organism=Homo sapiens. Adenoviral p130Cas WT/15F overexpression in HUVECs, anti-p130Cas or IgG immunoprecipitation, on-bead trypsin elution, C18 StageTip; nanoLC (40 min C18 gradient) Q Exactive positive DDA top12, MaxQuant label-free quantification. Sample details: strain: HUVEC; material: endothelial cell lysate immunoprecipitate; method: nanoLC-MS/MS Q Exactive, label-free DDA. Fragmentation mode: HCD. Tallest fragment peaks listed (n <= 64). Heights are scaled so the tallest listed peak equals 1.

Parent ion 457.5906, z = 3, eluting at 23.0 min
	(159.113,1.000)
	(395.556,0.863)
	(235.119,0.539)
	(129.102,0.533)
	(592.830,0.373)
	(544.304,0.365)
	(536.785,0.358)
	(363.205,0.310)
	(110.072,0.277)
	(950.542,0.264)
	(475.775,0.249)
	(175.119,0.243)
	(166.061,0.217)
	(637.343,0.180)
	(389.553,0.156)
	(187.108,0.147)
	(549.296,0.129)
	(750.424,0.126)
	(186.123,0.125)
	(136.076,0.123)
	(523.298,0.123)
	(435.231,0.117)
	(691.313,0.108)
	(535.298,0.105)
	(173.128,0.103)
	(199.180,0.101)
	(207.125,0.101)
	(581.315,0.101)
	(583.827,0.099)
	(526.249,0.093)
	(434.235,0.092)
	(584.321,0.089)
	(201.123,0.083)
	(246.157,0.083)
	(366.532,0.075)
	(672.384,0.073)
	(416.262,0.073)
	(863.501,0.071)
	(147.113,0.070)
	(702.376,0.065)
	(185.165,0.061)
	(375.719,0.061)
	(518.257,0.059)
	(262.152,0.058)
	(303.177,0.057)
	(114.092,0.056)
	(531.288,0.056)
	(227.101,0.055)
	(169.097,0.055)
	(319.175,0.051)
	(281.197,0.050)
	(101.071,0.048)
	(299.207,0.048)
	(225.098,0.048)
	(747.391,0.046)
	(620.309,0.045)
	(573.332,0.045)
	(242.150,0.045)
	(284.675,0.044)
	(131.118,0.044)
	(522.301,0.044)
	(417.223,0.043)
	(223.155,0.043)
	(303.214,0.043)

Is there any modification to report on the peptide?
Modifications to report: none.

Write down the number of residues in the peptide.
It has 12 residues.

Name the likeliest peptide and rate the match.
SVPHSIINGYKR 0.99

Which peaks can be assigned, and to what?
110.072	immonium H
136.076	immonium Y
159.113	a2
169.097	b2-H2O
173.128	internal-SI-CO
175.119	y1
187.108	b2
201.123	internal-SI
207.125	internal-PH-CO
225.098	internal-HS
235.119	internal-PH
262.152	y4++
303.214	y2
319.175	y5++
363.205	y9+++
375.719	y6++
395.556	y10+++
475.775	y8++
523.298	y4
535.298	y9-H2O++
544.304	y9++
583.827	y10-H2O++
584.321	y10-NH3++
592.830	y10++
620.309	y5-NH3
637.343	y5
750.424	y6
863.501	y7
950.542	y8